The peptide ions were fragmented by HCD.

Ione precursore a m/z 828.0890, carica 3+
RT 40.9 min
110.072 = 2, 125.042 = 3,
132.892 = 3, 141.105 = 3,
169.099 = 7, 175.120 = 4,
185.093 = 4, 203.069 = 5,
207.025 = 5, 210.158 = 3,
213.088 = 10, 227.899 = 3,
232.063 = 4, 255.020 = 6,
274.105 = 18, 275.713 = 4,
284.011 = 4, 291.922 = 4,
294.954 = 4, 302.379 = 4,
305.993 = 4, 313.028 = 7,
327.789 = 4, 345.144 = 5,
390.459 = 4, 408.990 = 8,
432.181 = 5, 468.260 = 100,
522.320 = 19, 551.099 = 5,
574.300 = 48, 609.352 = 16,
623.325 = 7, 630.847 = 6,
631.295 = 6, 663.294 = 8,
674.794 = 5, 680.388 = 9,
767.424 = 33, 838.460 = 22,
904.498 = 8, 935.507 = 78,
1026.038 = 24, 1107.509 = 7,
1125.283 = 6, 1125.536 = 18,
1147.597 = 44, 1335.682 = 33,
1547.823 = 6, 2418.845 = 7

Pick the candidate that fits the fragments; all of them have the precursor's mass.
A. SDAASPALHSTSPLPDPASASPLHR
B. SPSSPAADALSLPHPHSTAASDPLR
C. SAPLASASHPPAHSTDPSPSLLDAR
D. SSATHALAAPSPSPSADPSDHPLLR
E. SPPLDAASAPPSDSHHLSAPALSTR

SDAASPALHSTSPLPDPASASPLHR, labeled A. Counting the matched b and y ions gives 17 for A, 2 for B, 1 for C, 1 for D and 2 for E.

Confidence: high
Assigned peaks:
immonium H	110.072
int PA-28	141.105
int PA	169.099
y1	175.120
int SP	185.093
b2	203.069
int PD	213.088
b3	274.105
b4	345.144
b5	432.181
y9^2	468.260
y4	522.320
y11^2	574.300
y5	609.352
y12^2	630.847
y6	680.388
y7	767.424
y8	838.460
y9	935.507
y20^2	1026.038
b12-18	1107.509
b12	1125.536
y11	1147.597
b14	1335.682